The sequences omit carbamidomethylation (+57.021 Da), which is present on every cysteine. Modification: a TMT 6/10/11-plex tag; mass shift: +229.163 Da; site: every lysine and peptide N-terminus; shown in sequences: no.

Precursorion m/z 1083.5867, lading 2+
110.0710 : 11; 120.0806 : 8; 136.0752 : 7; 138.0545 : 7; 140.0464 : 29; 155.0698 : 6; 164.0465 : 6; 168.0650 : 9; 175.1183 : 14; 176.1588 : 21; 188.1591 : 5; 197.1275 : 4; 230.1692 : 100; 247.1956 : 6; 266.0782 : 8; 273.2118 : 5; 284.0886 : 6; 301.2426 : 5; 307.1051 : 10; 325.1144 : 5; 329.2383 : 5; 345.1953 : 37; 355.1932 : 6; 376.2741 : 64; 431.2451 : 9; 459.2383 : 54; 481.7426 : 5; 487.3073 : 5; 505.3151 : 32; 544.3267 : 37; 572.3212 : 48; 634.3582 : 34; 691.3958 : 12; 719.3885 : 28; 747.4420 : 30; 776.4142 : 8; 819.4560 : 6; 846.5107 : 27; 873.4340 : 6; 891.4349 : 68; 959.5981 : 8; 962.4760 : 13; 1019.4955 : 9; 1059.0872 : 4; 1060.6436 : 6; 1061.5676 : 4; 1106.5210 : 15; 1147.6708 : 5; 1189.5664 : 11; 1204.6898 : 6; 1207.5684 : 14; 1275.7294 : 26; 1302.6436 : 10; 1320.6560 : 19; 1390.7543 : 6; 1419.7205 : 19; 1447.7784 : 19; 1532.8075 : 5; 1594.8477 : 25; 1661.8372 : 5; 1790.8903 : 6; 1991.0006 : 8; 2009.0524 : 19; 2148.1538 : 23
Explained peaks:
120.08  immonium F
230.17  whole tag
345.20  b1
376.27  y1
431.25  a2
459.24  b2
487.31  y2-H2O
505.32  y2
544.33  a3
572.32  b3
634.36  y3
691.40  a4
719.39  b4
747.44  y4
776.41  b5
846.51  y5
873.43  b6-H2O
891.43  b6
959.60  y6
962.48  b7
1019.50  b8
1060.64  y7
1106.52  b9
1147.67  y8
1189.57  b10-H2O
1204.69  y9
1207.57  b10
1275.73  y10
1302.64  b11-H2O
1320.66  b11
1390.75  y11
1419.72  b12
1447.78  y12
1532.81  b13
1594.85  y13
1661.84  b14
1790.89  b15
Hits:
- DNIFGDAGSTIVIEEK 99%
Modified residues: only the fixed ones; Formula: C90[13C]8H158N20[15N]2O32; Monoisotopic mass: 2165.1622 Da; Matched intensity: 77%; Bond coverage: 15 of 15; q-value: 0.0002; Protein match: Trifunctional purine biosynthetic protein adenosine-3 (NEMVEDRAFT_v1g114087, A7SD96); Position in protein: 179-194; Observed mass: 2165.159 Da

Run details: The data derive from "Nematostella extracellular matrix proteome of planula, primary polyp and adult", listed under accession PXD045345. Taxon: Nematostella vectensis. The sample: material: decellularized mesoglea (extracellular matrix). Proteins were subjected to digestion with trypsin. Instrument of acquisition: Q Exactive.